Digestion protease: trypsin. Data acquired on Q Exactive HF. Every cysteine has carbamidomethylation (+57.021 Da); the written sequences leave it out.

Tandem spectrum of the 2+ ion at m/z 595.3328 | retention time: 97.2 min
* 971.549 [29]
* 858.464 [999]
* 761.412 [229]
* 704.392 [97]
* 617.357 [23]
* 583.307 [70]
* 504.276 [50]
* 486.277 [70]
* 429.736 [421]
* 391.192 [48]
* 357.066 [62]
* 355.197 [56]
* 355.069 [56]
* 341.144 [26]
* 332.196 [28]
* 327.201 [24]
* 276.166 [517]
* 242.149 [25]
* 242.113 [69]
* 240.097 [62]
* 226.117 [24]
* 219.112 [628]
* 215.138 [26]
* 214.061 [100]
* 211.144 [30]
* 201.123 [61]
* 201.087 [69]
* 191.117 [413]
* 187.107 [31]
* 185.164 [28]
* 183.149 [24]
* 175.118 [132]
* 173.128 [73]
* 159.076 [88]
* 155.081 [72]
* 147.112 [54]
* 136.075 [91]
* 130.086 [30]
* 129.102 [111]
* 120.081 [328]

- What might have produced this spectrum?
  AFLPGSLIDTR (firm)

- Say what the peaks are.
  175.118: y1, 276.166: y2, 391.192: y3, 504.276: y4, 617.357: y5, 704.392: y6, 761.412: y7, 858.464: y8, 429.736: y8(2+), 971.549: y9, 219.112: b2, 332.196: b3, 191.117: a2, 155.081: int PG, 173.128: int SL-28, 183.149: int LP-28, 201.123: int SL, 211.144: int LP, 242.113: int PGS, 355.197: int LPGS, 583.307: int PGSLID, 120.081: imm(F)

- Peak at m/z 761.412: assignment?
  For m/z 761.412, the assignment is y7: the last 7 residues (GSLIDTR), charge 1+.

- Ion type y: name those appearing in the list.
  y1, y2, y3, y4, y5, y6, y7, y8 and y9.

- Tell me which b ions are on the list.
  b2 and b3.